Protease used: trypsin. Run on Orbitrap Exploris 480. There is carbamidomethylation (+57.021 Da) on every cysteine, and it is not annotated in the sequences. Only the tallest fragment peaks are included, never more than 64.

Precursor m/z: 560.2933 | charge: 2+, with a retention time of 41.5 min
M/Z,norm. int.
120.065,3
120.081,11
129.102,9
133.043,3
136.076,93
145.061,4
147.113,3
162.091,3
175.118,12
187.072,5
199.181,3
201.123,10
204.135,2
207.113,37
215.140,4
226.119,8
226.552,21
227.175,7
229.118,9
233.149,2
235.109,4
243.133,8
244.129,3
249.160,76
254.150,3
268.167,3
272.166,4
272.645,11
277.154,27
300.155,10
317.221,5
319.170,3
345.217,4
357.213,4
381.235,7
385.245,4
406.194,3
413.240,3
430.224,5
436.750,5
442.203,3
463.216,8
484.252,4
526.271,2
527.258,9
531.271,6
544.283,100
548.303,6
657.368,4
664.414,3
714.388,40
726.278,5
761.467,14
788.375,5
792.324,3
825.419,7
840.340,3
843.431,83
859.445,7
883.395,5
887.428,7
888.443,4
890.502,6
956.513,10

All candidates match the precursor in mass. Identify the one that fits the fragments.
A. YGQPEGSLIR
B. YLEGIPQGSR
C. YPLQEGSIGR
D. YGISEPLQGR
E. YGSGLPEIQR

Answer: B

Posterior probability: 99%
Peaks accounted for:
y1 175.118
y3 319.170
y5 544.283
y5++ 272.645
y6 657.368
y7 714.388
y8 843.431
y9 956.513
b2 277.154
b3 406.194
b4 463.216
y5-H2O 526.271
y5-NH3 527.258
y8-H2O 825.419
a2 249.160
int(GS) 145.061
int(EG) 187.072
int(LE-CO) 215.140
int(PQ) 226.119
int(LE) 243.133
int(GIP) 268.167
int(LEG) 300.155
int(LEGI) 413.240
imm(Y) 136.076